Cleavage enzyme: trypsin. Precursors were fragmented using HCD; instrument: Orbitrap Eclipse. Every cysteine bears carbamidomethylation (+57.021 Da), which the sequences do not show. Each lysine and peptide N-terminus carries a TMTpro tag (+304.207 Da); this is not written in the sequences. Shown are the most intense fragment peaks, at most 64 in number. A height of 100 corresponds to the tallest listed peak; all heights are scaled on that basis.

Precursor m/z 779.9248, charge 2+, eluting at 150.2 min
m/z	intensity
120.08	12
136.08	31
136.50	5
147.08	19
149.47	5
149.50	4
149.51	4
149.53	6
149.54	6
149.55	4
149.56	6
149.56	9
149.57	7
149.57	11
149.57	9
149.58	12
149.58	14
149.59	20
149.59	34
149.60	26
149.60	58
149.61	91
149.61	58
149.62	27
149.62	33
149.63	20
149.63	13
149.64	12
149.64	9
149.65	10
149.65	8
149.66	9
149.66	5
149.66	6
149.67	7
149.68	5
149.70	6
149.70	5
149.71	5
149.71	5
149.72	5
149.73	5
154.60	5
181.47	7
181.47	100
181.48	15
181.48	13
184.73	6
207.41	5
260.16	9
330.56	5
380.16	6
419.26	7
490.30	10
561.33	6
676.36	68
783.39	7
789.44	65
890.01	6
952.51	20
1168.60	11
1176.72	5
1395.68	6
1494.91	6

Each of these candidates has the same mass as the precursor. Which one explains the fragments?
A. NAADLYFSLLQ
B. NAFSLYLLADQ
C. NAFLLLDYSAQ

NAADLYFSLLQ, choice A. Tally of matched b and y ions: 8 for A, 3 for B and 3 for C.

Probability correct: 99%
Ions assigned:
* 676.36 = b4
* 789.44 = b5
* 136.08 = imm Y
* 952.51 = b6
* 147.08 = y1
* 120.08 = imm F
* 1168.60 = b8-H2O
* 490.30 = b2
* 260.16 = y2
* 419.26 = b1
* 561.33 = b3